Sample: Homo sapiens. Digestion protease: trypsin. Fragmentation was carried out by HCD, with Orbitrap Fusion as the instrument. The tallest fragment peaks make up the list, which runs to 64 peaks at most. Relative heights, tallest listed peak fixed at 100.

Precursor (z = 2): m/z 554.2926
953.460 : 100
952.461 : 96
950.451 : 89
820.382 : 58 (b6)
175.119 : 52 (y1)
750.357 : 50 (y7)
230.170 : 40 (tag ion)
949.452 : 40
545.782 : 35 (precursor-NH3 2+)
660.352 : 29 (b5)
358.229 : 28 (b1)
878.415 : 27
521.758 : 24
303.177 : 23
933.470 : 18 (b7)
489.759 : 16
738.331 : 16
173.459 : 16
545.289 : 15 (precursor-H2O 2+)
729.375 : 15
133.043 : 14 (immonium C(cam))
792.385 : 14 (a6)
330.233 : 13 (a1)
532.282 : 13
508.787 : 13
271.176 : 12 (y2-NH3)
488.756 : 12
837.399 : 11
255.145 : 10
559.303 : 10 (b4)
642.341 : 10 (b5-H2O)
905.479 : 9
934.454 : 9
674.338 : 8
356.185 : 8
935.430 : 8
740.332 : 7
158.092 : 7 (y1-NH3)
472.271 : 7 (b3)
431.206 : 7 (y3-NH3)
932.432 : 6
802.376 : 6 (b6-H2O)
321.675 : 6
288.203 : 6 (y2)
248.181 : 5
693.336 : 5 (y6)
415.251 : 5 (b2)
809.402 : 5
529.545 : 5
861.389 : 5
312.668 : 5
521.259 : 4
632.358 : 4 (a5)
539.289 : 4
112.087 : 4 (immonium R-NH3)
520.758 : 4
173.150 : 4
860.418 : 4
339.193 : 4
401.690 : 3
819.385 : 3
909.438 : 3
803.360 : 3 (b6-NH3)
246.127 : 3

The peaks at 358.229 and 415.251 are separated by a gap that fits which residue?
Gap 57.022: glycine (G), residue mass 57.021.

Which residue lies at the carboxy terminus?
Arginine [R].

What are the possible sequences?
[TMT6plex]-QGGSTC[Carbamidomethyl]IR
Posterior probability: 99%

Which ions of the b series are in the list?
b1, b2, b3, b4, b5, b6 and b7.

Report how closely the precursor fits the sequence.
The calculated value is m/z 554.2925, and the resulting error is +0.1 ppm.